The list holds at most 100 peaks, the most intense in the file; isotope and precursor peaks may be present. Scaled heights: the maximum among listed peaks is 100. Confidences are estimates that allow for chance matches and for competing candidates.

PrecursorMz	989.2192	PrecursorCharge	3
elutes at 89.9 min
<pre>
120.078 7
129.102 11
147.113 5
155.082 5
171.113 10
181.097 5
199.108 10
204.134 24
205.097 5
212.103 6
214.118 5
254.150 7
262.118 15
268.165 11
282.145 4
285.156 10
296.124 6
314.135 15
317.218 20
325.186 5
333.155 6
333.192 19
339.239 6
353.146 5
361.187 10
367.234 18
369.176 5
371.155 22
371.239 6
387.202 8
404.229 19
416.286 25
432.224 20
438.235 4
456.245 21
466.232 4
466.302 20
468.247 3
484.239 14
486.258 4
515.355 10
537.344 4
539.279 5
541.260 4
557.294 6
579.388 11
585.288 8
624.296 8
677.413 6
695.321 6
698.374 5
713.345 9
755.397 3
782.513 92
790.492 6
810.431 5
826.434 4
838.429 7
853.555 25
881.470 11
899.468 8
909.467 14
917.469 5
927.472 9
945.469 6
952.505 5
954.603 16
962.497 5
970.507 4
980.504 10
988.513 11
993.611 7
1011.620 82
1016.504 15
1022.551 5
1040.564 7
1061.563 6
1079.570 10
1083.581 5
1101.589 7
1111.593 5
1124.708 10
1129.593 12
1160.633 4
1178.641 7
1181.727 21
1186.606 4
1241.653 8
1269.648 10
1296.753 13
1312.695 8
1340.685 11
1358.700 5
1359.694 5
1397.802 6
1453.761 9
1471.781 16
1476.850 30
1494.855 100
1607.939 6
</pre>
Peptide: FGGVAPTTS[Formyl]VALGTALPTDGIGTAPGLVVIGK
P(correct): 30%
Other contenders: FGGVAPT[Formyl]TSVALGTALPTDGIGTAPGLVVIGK 25%; FGGVAPTT[Formyl]SVALGTALPTDGIGTAPGLVVIGK 25%
Organism: Candidatus Methylomirabilis
Explained peaks for the leading candidate:
147.113: y1
204.134: y2
317.218: y3
416.286: y4
515.355: y5
782.513: y8
853.555: y9
954.603: y10
1011.620: y11
1124.708: y12
1181.727: y13
1296.753: y14
1397.802: y15
1494.855: y16
1607.939: y17
205.097: b2
262.118: b3
361.187: b4
432.224: b5
945.469: b10
1016.504: b11
1129.593: b12
1186.606: b13
1358.700: b15
1471.781: b16
129.102: y1-H2O
993.611: y11-H2O
1476.850: y16-H2O
1269.648: b14-H2O
1340.685: b15-H2O
1453.761: b16-H2O
333.192: a4
404.229: a5
917.469: a10
988.513: a11
1101.589: a12
155.082: internal-PG
171.113: internal-VA
181.097: internal-PT-H2O
199.108: internal-PT
214.118: internal-GGV
268.165: internal-VAP
285.156: internal-GGVA
296.124: internal-PTD-H2O
314.135: internal-PTD
325.186: internal-GVAP
367.234: internal-PGLV
371.155: internal-PTDG
466.302: internal-PGLVV
484.239: internal-PTDGI
541.260: internal-PTDGIG
579.388: internal-PGLVVI
585.288: internal-PTTS[Formyl]VA
1359.694: b15 M+1

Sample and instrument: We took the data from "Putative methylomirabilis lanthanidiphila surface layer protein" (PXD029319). Sample source (organism): Candidatus Methylomirabilis lanthanidiphila. Experimental condition: material: enriched S-layer patches from bioreactor enrichment culture; medium: nitrite mineral medium with methane; extract: S-layer enrichment (SDS boiling, ultracentrifugation). Proteins were cut into peptides with trypsin. Acquisition instrument: Q Exactive.